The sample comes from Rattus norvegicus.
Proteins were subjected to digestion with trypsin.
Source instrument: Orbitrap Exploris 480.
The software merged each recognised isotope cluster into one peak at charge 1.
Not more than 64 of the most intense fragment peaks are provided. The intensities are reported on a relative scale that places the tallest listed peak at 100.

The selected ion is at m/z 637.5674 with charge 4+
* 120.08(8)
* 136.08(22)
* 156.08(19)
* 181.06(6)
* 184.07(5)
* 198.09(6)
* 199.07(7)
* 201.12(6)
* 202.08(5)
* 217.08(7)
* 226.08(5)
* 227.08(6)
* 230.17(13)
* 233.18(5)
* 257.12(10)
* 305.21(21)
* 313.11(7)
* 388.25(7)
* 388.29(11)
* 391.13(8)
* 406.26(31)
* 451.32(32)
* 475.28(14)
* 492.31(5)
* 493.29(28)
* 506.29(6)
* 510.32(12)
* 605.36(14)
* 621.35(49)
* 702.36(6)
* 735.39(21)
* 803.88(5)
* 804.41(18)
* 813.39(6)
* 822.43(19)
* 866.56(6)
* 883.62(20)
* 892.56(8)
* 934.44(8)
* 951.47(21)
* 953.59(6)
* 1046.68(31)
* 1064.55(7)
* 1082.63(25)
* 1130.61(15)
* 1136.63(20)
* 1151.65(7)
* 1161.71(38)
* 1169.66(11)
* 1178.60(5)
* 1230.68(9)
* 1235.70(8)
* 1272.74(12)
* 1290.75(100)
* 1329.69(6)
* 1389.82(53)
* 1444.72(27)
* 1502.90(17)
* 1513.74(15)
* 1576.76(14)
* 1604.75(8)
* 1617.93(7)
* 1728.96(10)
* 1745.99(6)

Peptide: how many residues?
16 residues long.

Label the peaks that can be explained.
- 120.08: Imm-F
- 156.08: y1
- 257.12: y2
- 305.21: intact tag
- 702.36: y6
- 813.39: y7-NH3
- 866.56: b2
- 953.59: b3
- 1082.63: b4
- 1151.65: b5-H2O
- 1169.66: b5
- 1329.69: b6
- 1444.72: b7
- 1576.76: a8
- 1604.75: b8

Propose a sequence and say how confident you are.
[TMTpro]-K[TMTpro]ESESC[Carbamidomethyl]DC[Carbamidomethyl]LQGFQLTH
Est. probability: 99%

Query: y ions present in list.
y1, y2 and y6.